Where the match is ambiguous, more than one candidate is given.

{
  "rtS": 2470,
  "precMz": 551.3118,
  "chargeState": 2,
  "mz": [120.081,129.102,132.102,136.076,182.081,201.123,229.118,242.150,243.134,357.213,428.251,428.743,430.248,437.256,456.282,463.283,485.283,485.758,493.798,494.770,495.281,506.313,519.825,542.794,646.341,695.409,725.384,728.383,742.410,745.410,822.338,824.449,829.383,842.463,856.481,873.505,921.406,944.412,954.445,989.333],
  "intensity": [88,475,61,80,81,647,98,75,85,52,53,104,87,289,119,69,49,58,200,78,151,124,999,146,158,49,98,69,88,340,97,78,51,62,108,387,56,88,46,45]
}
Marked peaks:
201.123: a2
873.505: y7
745.410: y6
437.256: y7²⁺
493.798: y8²⁺
646.341: y5
542.794: precursor-NH3²⁺
456.282: b4
856.481: y7-NH3
428.743: y7-NH3²⁺
229.118: b2
243.134: y2-NH3
824.449: b7-H2O
242.150: y2-H2O
728.383: y6-NH3
842.463: b7
132.102: y1
428.251: y7-H2O²⁺
357.213: b3
485.283: y8-NH3²⁺
695.409: b6-H2O
Interpretation: DIKVKEEQL
Estimated confidence: high, 99%
Modified residues: none; Formula: C48H84N12O17; Calculated mass: 1100.6077 Da; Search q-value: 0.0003; Organism: Homo sapiens; Stretches of unproven order: K5-E7
Probable co-eluting peptide: GTDGGRYDVY, charge 2, m/z 551.74; its peaks: y1 182.081, b8 822.338, y7 829.383, b9 921.406, y8 944.412

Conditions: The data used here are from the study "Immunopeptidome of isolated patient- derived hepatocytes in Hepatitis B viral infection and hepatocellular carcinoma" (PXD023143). Species sampled: Homo sapiens. These are peptides measured without any protease digest. Tandem mass spectra were obtained on Orbitrap Fusion Lumos by means of HCD fragmentation.